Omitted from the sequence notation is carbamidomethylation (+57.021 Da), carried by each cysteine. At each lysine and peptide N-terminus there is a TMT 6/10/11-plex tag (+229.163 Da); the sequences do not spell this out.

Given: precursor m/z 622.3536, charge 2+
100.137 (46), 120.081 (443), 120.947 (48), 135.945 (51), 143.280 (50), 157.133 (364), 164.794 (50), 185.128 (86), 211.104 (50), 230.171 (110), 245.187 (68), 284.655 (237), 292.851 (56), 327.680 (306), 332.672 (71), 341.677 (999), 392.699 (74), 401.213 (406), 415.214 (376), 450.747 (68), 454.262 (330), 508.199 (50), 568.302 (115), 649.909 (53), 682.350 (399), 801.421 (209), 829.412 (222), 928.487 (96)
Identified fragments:
341.677  b4++
120.081  Imm-F
682.350  b4
415.214  b5++
157.133  internal-AI-CO
454.262  b2
829.412  b5
801.421  a5
568.302  b3
230.171  intact tag
928.487  b6
185.128  internal-AI
332.672  b4-H2O++
245.187  y2
First choice: SHNNFVAIL
Certainty: 99%
Close rivals: none found
Formula: C54[13C]4H91N14[15N]O15
Share of listed intensity explained: 72%
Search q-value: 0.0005
Observed mass: 1242.693 Da
Cleavage: one end was not made by the enzyme
Stretches of unproven order: S1-H2

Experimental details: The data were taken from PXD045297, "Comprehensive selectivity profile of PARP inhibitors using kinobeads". The specimen is from Homo sapiens. Proteolytic enzyme: trypsin.